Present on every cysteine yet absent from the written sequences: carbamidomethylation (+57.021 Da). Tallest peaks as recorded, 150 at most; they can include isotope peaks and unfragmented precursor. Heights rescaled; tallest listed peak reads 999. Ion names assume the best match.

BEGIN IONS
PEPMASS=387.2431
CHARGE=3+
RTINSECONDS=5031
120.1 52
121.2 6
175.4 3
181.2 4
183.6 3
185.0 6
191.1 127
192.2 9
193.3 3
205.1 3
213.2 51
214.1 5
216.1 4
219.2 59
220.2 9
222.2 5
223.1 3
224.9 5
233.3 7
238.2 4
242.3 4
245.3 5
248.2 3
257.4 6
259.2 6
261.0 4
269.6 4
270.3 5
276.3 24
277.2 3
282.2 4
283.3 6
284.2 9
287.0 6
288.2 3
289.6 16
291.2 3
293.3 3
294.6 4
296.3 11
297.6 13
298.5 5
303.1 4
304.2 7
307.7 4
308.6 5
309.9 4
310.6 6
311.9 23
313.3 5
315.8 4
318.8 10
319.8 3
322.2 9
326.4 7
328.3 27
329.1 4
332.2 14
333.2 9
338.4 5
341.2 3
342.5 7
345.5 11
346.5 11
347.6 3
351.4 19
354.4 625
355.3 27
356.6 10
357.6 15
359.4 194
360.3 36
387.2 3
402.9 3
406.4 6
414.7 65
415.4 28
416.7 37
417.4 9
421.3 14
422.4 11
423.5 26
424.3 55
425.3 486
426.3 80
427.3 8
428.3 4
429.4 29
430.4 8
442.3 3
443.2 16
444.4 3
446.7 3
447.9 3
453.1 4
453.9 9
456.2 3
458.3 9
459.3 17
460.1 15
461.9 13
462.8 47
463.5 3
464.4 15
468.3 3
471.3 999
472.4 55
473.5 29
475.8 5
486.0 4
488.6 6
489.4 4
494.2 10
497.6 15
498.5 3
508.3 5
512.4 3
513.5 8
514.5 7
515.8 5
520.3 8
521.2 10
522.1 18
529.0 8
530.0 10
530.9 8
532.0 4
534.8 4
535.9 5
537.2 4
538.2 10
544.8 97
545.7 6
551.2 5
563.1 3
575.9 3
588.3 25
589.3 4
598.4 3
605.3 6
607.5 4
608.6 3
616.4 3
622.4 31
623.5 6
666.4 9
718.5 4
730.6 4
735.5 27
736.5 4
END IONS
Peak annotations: 328.3 y2 +FR[+6.0201] | 425.3 y3 +P | 213.2 y3^2 | 414.7 y6^2 +R[+6.0201]QL | 471.3 y7^2 +L | 544.8 y8^2 +F | 219.2 b2 +AF | 622.4 b5 +LR[+6.0201]Q | 311.9 b5^2 | 735.5 b6 +L | 359.4 b6-18^2 | 191.1 a2 | 120.1 imm. F | 426.3 y3 iso1 | 623.5 b5 iso1 | 736.5 b6 iso1
Rank 1: AFLR[+6.0201]QLPFR[+6.0201] [high]
Modified residues: a heavy SILAC label on R4 and a heavy SILAC label on R9
Theoretical neutral mass: 1158.7065 Da
Error: +0.9 ppm
Intensity explained: 56%
Backbone bonds with an ion: 6 of 8
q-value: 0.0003
From protein: Sorting nexin-3 (SNX3, O60493)
Residues: 96-104
Measured neutral mass: 1158.707 Da

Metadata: The sample comes from Homo sapiens. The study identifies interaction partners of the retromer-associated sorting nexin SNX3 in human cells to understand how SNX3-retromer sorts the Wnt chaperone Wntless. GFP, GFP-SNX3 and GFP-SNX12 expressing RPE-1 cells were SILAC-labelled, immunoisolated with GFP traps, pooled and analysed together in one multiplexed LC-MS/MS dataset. Experimental condition: strain: RPE-1; material: cell lysate; extract: GFP nanotrap immunoprecipitation; silac channels: GFP (light), GFP-SNX3 (medium), GFP-SNX12 (heavy). Proteins were proteolysed with trypsin. Fragment spectra were generated by CID and measured on LTQ Orbitrap Velos. Low-resolution MS/MS; allow 0.5 m/z on fragment masses.